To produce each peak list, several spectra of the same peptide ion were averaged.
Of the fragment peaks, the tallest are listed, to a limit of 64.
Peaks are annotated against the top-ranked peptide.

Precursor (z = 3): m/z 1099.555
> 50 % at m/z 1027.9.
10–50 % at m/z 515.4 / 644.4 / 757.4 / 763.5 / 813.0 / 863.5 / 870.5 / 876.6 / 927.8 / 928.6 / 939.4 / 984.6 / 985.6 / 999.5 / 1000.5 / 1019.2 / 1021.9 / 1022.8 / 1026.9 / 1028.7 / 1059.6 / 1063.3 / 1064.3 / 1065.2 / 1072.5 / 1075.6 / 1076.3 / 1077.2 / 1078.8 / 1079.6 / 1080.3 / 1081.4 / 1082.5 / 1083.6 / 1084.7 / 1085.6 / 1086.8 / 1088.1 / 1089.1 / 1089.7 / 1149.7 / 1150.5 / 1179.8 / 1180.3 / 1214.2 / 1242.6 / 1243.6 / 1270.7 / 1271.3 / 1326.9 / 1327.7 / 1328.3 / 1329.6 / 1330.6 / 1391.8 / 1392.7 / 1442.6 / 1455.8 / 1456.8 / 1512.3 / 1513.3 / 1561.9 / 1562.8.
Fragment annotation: y4 at 515.4 | y5 at 644.4 | y6 at 757.4 | b13(2+) at 763.5 | b14(2+) at 813.0 | b15(2+) at 863.5 | y7 at 870.5 | b16(2+) at 927.8 | b8 at 939.4 | b17(2+) at 984.6 | y8 at 999.5 | b18-18(2+) at 1019.2 | b18(2+) or y26(3+) at 1027.9 | b20(2+) at 1149.7 | y20(2+) at 1179.8 | b21(2+) at 1214.2 | y10 at 1242.6 | y10 M+1 at 1243.6 | b22(2+) at 1270.7 | y11 at 1329.6 | y11 M+1 at 1330.6 | b24(2+) at 1391.8 | y12 at 1442.6 | b25(2+) at 1455.8 | b26(2+) at 1512.3 | b27(2+) at 1561.9
Peptide call: TDKPRPEDKDDLDVTELSNEELLEQLVR
Reliability: very high, 99%
Intensity explained: 44%
Backbone bonds with an ion: 15 of 27
Protein: Lamina-associated polypeptide 2, isoform beta (Tmpo, Q62733)
Species: Rattus norvegicus
Residues whose order the peaks leave open: T1-D8, K9-D13, N19-E20

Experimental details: The sample material stems from Rattus norvegicus. How were the ions fragmented? By CID. Low-resolution MS/MS; allow 0.5 m/z on fragment masses.